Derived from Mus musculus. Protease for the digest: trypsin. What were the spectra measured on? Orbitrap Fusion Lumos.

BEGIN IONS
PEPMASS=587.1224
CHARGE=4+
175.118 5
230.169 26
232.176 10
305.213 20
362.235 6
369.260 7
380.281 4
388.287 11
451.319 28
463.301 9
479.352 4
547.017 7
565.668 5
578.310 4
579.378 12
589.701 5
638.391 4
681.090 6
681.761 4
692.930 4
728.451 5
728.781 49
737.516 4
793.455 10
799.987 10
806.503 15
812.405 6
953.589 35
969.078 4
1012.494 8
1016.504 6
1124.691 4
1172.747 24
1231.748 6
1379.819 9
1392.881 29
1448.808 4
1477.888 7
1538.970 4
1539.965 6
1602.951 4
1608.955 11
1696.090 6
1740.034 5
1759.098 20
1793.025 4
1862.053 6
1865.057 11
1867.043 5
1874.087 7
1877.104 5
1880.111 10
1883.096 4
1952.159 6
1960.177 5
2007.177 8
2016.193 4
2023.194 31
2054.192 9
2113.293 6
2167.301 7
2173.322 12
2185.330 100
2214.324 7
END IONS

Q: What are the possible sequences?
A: (tmtpro)-K(tmtpro)SEPGK(tmtpro)VQQK(tmtpro)
Confidence: 0.99

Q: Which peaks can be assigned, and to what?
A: 451.319: y1 | 579.378: y2 | 806.503: y4 | 1392.881: y7 | 1608.955: y9 | 737.516: b1 | 369.260: b1^2+ | 953.589: b3 | 1539.965: b6 | 547.017: b7^3+ | 589.701: b8^3+ | 305.213: cleaved tag